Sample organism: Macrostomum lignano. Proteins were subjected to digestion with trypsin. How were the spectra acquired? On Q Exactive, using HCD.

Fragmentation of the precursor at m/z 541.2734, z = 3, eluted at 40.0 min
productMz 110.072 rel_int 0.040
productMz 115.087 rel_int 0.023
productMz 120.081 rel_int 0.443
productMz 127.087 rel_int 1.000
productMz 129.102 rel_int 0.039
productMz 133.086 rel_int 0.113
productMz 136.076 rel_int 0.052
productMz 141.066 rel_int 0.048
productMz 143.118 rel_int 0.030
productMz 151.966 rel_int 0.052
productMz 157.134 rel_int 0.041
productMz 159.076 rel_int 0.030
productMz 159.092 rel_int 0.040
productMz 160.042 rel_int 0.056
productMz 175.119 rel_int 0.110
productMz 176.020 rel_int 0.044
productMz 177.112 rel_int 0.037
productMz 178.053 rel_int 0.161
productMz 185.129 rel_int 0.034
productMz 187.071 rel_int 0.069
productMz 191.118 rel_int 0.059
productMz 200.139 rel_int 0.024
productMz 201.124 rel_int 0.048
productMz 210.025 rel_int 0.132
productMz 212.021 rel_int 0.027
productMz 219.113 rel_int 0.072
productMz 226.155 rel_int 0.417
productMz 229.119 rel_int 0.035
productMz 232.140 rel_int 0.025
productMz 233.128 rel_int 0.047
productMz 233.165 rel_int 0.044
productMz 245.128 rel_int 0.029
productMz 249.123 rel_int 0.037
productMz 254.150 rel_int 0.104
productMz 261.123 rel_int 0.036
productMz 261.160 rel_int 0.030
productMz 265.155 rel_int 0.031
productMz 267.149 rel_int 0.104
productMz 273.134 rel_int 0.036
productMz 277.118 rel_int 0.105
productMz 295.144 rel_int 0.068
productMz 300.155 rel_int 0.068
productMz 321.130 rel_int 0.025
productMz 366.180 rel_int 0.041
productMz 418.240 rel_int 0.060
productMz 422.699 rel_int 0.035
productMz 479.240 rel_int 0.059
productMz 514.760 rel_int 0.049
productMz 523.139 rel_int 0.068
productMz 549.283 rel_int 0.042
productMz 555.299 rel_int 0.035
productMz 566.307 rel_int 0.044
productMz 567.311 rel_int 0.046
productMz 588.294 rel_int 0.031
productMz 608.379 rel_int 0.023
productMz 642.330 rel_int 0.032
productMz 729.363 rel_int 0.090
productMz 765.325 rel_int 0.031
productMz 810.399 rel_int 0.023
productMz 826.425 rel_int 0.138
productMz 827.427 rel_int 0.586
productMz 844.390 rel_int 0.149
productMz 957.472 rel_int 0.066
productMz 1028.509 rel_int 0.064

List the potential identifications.
ADIFFALDSSHSVGR, probability 90%

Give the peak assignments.
immonium H (110.072) | immonium F (120.081) | a2 (159.076) | y1 (175.119) | b2 (187.071) | y2 (232.140) | b3 (300.155) | internal FFA (366.180) | y4 (418.240) | y8^2+ (422.699) | y9^2+ (479.240) | y10^2+ (514.760) | y5 (555.299) | y11^2+ (588.294) | y6 (642.330) | y7 (729.363) | y8 (844.390) | y9 (957.472) | y10 (1028.509)